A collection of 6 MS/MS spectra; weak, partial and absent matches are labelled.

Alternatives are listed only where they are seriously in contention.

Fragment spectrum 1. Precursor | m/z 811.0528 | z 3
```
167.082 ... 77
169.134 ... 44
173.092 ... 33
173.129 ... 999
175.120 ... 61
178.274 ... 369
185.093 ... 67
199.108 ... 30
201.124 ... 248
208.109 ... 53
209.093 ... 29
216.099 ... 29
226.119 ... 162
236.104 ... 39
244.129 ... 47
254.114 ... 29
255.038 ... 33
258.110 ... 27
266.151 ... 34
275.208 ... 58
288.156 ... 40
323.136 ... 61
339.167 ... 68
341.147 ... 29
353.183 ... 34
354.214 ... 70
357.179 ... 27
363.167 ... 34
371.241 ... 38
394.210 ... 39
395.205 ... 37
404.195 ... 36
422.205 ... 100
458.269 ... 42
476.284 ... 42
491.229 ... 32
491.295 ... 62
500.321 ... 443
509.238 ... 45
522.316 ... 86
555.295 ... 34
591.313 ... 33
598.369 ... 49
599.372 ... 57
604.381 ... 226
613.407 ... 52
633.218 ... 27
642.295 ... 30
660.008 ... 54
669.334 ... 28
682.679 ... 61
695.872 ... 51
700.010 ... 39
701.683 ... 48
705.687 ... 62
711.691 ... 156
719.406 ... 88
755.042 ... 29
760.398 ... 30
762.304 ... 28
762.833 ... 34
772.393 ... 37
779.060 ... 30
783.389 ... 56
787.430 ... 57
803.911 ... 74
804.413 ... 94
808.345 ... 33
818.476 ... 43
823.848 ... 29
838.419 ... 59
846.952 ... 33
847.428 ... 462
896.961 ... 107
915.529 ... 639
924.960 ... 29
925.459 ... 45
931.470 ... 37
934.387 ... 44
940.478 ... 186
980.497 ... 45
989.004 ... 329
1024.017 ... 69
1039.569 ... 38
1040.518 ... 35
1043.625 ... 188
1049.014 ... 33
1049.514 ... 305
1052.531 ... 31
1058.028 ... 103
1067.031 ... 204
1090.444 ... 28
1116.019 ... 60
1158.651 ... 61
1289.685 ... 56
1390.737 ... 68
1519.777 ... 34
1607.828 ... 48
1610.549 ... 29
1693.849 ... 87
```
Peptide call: SISS[+79.9663]PSVSSETMDKPVDLSTRK
Probability correct: 95%
Other candidates: nothing close
Annotation: 491.295 y4, 604.381 y5, 719.406 y6, 818.476 y7, 915.529 y8, 458.269 y8 2+, 1043.625 y9, 522.316 y9 2+, 1158.651 y10, 1289.685 y11, 1390.737 y12, 695.872 y12 2+, 1519.777 y13, 760.398 y13 2+, 803.911 y14 2+, 1693.849 y15, 847.428 y15 2+, 896.961 y16 2+, 940.478 y17 2+, 989.004 y18 2+, 1116.019 y20 2+, 201.124 b2, 288.156 b3, 838.419 y15-H2O 2+, 931.470 y17-H2O 2+, 980.497 y18-NH3 2+, 1067.031 y20-H3PO4 2+, 357.179 b4-H3PO4, 173.129 a2, 167.082 internal PS-H2O, 185.093 internal PS, 244.129 internal DK, 255.038 internal SS[+79.9663], 804.413 y14 2+ isotope

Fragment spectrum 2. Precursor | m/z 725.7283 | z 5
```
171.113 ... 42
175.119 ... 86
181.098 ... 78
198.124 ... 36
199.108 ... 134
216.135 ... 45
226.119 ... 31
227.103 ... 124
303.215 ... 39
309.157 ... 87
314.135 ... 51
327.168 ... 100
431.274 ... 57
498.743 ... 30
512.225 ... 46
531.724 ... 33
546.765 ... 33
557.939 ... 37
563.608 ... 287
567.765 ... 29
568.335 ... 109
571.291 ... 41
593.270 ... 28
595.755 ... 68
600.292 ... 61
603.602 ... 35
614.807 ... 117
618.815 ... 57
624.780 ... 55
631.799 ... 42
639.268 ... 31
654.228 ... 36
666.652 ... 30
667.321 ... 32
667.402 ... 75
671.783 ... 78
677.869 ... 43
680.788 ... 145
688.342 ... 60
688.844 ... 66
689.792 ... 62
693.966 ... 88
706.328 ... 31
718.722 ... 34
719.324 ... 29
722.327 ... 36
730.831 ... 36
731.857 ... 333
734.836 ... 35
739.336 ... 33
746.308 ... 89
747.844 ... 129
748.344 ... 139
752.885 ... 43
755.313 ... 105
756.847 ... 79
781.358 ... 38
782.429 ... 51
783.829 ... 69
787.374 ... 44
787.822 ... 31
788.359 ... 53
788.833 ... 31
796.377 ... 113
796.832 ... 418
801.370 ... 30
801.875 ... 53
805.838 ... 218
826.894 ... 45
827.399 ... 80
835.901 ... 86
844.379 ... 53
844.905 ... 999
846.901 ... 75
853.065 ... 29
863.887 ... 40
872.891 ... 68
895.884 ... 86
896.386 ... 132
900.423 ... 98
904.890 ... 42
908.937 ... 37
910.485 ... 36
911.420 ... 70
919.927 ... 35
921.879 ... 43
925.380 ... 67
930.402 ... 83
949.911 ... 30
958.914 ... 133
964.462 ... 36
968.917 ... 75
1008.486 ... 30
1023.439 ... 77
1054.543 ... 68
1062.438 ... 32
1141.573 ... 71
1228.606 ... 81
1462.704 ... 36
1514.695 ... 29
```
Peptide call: RTNS[+79.9663]DSALHQSTMTPTQPESFSSGSQDVHQKR
Probability correct: 50%
Other candidates: RT[+79.9663]NSDSALHQSTMTPTQPESFSSGSQDVHQKR [35%]; RTNSDS[+79.9663]ALHQSTMTPTQPESFSSGSQDVHQKR [15%]
The peaks do not settle the modification site.
Annotation (first sequence): 175.119 y1, 303.215 y2, 431.274 y3, 568.335 y4, 667.402 y5, 782.429 y6, 910.485 y7, 1054.543 y9, 1141.573 y10, 571.291 y10 2+, 1228.606 y11, 614.807 y11 2+, 688.342 y12 2+, 1462.704 y13, 731.857 y13 2+, 796.377 y14 2+, 844.905 y15 2+, 563.608 y15 3+, 908.937 y16 2+, 654.228 b5, 925.380 b8, 1062.438 b9, 531.724 b9 2+, 595.755 b10 2+, 639.268 b11 2+, 689.792 b12 2+, 755.313 b13 2+, 805.838 b14 2+, 904.890 b16 2+, 968.917 b17 2+, 787.374 y14-H2O 2+, 835.901 y15-H2O 2+, 900.423 y16-NH3 2+, 827.399 b8-H3PO4, 964.462 b9-H3PO4, 546.765 b10-H3PO4 2+, 680.788 b12-H2O 2+, 706.328 b13-H3PO4 2+, 746.308 b13-H2O 2+, 756.847 b14-H3PO4 2+, 796.832 b14-H2O 2+, 895.884 b16-H2O 2+, 919.927 b17-H3PO4 2+, 722.327 precursor-NH3 5+, 171.113 internal TP-CO, 181.098 internal TP-H2O, 198.124 internal QP-CO, 199.108 internal TP, 226.119 internal QP, 227.103 internal PE, 309.157 internal PTQ-H2O, 314.135 internal PES, 327.168 internal PTQ, 688.844 y12 2+ isotope, 896.386 b16-H2O 2+ isotope

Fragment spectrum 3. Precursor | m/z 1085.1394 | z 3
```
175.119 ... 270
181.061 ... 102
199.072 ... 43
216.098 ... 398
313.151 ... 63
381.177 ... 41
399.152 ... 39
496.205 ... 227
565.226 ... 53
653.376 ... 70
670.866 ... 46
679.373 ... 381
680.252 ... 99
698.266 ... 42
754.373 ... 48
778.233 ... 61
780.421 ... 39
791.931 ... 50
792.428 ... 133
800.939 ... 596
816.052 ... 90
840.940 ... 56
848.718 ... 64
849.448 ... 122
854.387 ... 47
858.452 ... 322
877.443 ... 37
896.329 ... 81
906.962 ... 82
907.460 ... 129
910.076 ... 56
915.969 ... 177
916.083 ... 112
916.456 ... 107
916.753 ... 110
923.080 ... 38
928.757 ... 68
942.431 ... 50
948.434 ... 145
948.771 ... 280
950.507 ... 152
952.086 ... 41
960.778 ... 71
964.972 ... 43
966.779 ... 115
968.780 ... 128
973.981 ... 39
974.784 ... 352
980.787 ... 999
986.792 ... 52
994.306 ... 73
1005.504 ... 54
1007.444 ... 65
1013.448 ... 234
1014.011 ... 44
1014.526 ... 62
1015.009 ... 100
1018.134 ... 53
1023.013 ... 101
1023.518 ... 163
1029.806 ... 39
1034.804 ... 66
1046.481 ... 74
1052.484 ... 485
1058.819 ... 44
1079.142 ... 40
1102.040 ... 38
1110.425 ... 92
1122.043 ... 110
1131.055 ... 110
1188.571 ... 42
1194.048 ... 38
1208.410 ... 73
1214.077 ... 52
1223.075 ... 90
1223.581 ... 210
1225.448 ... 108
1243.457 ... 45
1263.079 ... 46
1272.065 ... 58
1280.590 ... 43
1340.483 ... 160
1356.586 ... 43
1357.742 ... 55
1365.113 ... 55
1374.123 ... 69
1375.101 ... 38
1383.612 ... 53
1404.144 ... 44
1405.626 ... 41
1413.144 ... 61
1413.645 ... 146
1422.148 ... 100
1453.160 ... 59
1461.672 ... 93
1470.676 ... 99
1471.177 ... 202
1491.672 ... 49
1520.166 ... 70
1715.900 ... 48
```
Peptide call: SQPPGEDS[+79.9663]DTDVDDDSRPPGRPAEVHLER
Probability correct: 85%
Other candidates: SQPPGEDSDT[+79.9663]DVDDDSRPPGRPAEVHLER [15%]
The peaks do not settle the modification site.
Annotation (first sequence): 175.119 y1, 653.376 y5, 950.507 y8, 1357.742 y12, 679.373 y12 2+, 800.939 y14 2+, 1715.900 y15, 858.452 y15 2+, 915.969 y16 2+, 1023.013 y18 2+, 1131.055 y20 2+, 1188.571 y21 2+, 1272.065 y22 2+, 1013.448 y27 3+, 216.098 b2, 313.151 b3, 670.866 y12-NH3 2+, 791.931 y14-H2O 2+, 792.428 y14-NH3 2+, 849.448 y15-H2O 2+, 906.962 y16-H2O 2+, 907.460 y16-NH3 2+, 964.972 y17-NH3 2+, 1014.011 y18-H2O 2+, 1122.043 y20-H2O 2+, 1223.075 y22-H3PO4 2+, 1280.590 y23-H3PO4 2+, 1422.148 y26-H3PO4 2+, 1470.676 y27-H3PO4 2+, 199.072 b2-NH3, 1052.484 precursor-H3PO4 3+, 1079.142 precursor-H2O 3+, 381.177 internal PPGE, 399.152 internal PGED, 496.205 internal PPGED, 916.456 y16 2+ isotope, 1014.526 y18-H2O 2+ isotope, 1023.518 y18 2+ isotope, 1223.581 y22-H3PO4 2+ isotope, 1471.177 y27-H3PO4 2+ isotope

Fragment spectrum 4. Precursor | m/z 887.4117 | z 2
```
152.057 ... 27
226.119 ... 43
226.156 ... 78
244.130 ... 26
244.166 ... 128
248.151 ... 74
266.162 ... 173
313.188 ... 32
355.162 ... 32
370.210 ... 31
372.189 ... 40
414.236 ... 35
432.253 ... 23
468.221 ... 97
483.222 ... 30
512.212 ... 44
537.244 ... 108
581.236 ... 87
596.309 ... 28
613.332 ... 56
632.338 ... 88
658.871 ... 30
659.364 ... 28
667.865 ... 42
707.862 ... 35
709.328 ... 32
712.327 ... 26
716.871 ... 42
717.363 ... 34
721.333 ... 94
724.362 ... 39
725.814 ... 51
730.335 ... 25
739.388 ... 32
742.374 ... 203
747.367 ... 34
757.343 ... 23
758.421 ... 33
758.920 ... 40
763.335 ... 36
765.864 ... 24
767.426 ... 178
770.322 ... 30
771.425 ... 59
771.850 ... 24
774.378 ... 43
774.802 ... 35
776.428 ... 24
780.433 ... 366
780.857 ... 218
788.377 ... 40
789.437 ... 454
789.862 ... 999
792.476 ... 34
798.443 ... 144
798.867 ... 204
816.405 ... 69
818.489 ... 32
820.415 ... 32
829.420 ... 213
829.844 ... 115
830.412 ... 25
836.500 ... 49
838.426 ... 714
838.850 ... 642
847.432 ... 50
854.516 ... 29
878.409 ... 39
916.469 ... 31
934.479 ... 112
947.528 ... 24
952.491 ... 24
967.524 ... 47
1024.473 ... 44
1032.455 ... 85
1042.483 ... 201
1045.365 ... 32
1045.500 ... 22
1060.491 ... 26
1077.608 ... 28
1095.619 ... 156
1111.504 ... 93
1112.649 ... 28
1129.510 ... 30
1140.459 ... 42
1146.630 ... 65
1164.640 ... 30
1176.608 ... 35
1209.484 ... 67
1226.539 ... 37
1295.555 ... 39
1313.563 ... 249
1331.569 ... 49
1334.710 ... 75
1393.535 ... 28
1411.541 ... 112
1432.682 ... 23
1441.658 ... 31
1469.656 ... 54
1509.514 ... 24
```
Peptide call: KDQQLEPKKS[+79.9663]TS[+79.9663]PK
Probability correct: 80%
Other candidates: KDQQLEPKKS[+79.9663]T[+79.9663]SPK [15%]
The peaks do not settle the modification site.
Annotation (first sequence): 244.166 y2, 512.212 y4, 1032.455 y8, 244.130 b2, 372.189 b3, 613.332 b5, 742.374 b6, 967.524 b8, 1095.619 b9, 226.156 y2-H2O, 313.188 y3-H3PO4, 414.236 y4-H3PO4, 709.328 y6-H3PO4, 934.479 y8-H3PO4, 1176.608 y10-H3PO4, 774.378 y13-H3PO4 2+, 226.119 b2-H2O, 355.162 b3-NH3, 483.222 b4-NH3, 596.309 b5-NH3, 724.362 b6-H2O, 1077.608 b9-H2O, 1164.640 b10-H3PO4, 1432.682 b12-H3PO4, 838.426 precursor-H3PO4 2+, 878.409 precursor-H2O 2+, 370.210 internal QQL

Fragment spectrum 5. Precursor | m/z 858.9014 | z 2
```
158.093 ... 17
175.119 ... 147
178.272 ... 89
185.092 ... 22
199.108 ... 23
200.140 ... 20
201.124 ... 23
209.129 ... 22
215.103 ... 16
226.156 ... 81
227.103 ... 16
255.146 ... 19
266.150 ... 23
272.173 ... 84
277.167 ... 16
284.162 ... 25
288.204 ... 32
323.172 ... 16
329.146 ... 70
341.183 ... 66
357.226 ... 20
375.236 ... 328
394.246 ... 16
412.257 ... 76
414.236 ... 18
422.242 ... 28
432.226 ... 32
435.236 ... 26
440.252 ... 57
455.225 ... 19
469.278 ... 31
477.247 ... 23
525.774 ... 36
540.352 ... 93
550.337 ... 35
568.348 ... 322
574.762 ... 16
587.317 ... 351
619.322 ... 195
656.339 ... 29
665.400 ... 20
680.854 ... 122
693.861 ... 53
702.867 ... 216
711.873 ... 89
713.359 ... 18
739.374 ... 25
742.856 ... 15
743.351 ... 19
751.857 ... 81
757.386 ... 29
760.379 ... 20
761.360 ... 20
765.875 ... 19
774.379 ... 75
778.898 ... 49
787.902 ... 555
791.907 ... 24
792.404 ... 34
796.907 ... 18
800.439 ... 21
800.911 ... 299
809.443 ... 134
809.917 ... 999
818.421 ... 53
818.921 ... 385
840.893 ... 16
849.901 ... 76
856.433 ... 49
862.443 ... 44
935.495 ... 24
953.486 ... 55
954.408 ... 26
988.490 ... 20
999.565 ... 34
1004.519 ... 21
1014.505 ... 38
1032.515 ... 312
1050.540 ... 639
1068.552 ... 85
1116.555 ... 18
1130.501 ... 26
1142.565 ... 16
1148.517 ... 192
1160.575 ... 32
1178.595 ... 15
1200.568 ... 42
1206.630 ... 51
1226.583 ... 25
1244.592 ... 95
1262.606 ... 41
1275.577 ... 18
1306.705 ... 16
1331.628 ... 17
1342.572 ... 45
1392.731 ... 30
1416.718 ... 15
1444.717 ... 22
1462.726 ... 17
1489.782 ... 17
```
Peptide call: VDNLTYRTS[+79.9663]PDSLR
Probability correct: 98%
Other candidates: nothing close
Annotation: 175.119 y1, 288.204 y2, 375.236 y3, 587.317 y5, 1275.577 y10, 751.857 y12 2+, 215.103 b2, 329.146 b3, 862.443 b7, 1130.501 b9, 1342.572 b11, 158.093 y1-NH3, 357.226 y3-H2O, 656.339 y6-H3PO4, 757.386 y7-H3PO4, 702.867 y12-H3PO4 2+, 742.856 y12-H2O 2+, 760.379 y13-H3PO4 2+, 1032.515 b9-H3PO4, 1244.592 b11-H3PO4, 1331.628 b12-H3PO4, 1444.717 b13-H3PO4, 809.917 precursor-H3PO4 2+, 849.901 precursor-H2O 2+, 743.351 y12-H2O 2+ isotope

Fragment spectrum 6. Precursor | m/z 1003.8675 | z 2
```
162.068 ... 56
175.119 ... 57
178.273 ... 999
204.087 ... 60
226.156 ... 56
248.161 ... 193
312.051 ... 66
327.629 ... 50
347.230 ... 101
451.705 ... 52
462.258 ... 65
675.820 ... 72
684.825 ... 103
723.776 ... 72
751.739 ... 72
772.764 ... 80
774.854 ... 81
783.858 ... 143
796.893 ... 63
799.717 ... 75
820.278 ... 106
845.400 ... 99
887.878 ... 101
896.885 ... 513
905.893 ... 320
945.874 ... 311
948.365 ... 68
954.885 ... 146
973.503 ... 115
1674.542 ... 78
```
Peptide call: none found

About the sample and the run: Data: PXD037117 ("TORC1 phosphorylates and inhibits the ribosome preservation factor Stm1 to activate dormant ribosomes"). Species in the dataset: Saccharomyces cerevisiae and Homo sapiens. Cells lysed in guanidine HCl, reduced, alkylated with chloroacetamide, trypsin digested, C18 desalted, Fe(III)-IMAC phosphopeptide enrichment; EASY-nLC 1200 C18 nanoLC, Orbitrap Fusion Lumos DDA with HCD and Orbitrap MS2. Measured on Orbitrap Fusion Lumos.